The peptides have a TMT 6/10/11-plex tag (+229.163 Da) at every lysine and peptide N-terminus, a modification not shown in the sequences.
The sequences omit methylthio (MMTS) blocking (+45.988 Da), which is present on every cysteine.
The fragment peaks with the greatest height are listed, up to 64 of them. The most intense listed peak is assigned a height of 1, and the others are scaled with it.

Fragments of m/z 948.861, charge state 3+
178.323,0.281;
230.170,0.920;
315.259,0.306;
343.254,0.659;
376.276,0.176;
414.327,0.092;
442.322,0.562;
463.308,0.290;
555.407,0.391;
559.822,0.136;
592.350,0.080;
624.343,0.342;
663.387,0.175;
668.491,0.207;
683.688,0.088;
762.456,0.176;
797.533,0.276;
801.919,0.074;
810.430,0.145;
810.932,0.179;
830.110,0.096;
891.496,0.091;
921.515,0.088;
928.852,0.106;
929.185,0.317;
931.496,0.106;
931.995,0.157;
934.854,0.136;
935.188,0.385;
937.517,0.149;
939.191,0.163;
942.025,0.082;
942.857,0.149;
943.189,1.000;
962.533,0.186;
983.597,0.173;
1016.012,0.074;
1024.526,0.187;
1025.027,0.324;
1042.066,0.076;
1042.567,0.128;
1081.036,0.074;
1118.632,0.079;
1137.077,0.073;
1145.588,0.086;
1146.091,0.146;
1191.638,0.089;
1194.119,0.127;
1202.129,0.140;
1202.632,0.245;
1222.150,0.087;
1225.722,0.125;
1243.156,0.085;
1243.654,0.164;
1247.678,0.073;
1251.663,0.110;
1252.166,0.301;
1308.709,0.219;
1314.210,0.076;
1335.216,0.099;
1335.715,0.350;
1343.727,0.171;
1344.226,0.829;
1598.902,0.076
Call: LVILEGELERSEERAEVAESK
ID confidence: 0.99
Runners-up: -
Modified residues: only the fixed ones
Elemental formula: C117[13C]8H212N30[15N]2O42
Calculated monoisotopic mass: 2843.5646 Da
Precursor neutral mass: 2843.561 Da
Order taken from the database: G6-E7, L8-E9, R10-E12
Annotated peaks: 376.276 is y1, 463.308 is y2, 592.350 is y3, 663.387 is y4, 762.456 is y5, 891.496 is y6, 962.533 is y7, 1118.632 is y8, 559.822 is y8++, 1247.678 is y9, 624.343 is y9++, 810.430 is y12++, 931.496 is y14++, 1024.526 is y16++, 1145.588 is y18++, 1202.129 is y19++, 1251.663 is y20++, 343.254 is b1, 442.322 is b2, 555.407 is b3, 668.491 is b4, 797.533 is b5, 983.597 is b7, 1225.722 is b9, 942.025 is b14++, 1042.066 is b16++, 1191.638 is b19++, 801.919 is y12-NH3++, 1016.012 is y16-NH3++, 1137.077 is y18-NH3++, 1243.156 is y20-NH3++, 315.259 is a1, 414.327 is a2, 942.857 is parent-H2O+++, 943.189 is parent-NH3+++, 230.170 is whole tag, 810.932 is y12++ iso1, 931.995 is y14++ iso1, 1025.027 is y16++ iso1, 1042.567 is b16++ iso1, 1146.091 is y18++ iso1, 1202.632 is y19++ iso1, 1243.654 is y20-NH3++ iso1, 1252.166 is y20++ iso1

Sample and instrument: Derived from Mus musculus. Sample conditions: strain: C57BL/6J; material: quadriceps muscle; extract: TiO2 phosphopeptide enrichment (acetyl-lysine flow-through); sex: female; mixed groups: young, aged, aged + Corylin, pooled reference. Digested with trypsin. Source instrument: Orbitrap Fusion Lumos.